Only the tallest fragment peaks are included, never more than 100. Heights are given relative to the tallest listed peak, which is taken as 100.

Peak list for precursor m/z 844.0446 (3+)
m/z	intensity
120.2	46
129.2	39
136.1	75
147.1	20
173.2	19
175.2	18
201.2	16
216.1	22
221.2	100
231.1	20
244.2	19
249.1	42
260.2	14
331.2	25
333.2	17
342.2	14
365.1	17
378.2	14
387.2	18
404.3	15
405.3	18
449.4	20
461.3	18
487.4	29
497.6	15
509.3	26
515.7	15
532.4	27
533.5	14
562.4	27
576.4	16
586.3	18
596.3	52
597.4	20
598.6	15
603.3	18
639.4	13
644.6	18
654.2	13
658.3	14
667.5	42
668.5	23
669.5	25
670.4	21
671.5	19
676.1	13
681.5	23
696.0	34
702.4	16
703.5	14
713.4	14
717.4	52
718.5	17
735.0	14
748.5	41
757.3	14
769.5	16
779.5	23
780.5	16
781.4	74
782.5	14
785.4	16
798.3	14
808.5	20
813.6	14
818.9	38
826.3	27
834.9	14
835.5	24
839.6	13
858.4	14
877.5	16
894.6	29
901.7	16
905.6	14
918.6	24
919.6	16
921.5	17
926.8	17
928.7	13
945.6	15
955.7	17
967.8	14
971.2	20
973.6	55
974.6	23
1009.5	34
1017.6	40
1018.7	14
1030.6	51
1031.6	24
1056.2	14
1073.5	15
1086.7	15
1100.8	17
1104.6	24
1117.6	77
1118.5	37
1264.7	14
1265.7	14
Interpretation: TFATMDHNVSTTSQDINASGSM[+15.9949]AK (firm, 99%)
Modifications: oxidation on M22 | Calculated monoisotopic mass: 2529.1112 Da | Mass error: +0.3 ppm | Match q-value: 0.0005 | Precursor neutral mass: 2529.112 Da | Order not fixed by the main ion series: T1-F2, A3-V9, T12-Q14, G20-S21, M22-A23
Fragment matches: 120.2 immonium F, 129.2 y1-H2O, 147.1 y1, 201.2 y2-NH3, 221.2 a2, 231.1 b2-H2O, 249.1 b2, 365.1 y3, 509.3 y5, 596.3 y6, 597.4 y6 isotope, 603.3 b11^2, 667.5 y7, 668.5 y7 isotope, 781.4 y8, 782.5 y8 isotope, 818.9 b15^2, 894.6 y9, 1009.5 y10, 1017.6 b9, 1018.7 b9 isotope, 1104.6 b10

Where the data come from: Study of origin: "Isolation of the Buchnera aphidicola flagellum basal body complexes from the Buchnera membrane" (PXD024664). This sample is of Buchnera aphidicola str. APS (Acyrthosiphon pisum) origin. Sample details: strain: APS (symbiont of Acyrthosiphon pisum); material: Buchnera cells isolated from pea aphids; host: Acyrthosiphon pisum line LSR1, 4th instar. Peptides were generated by digestion with trypsin. Run on Orbitrap Fusion. Fragment masses are of low resolution, good to about 0.5 m/z.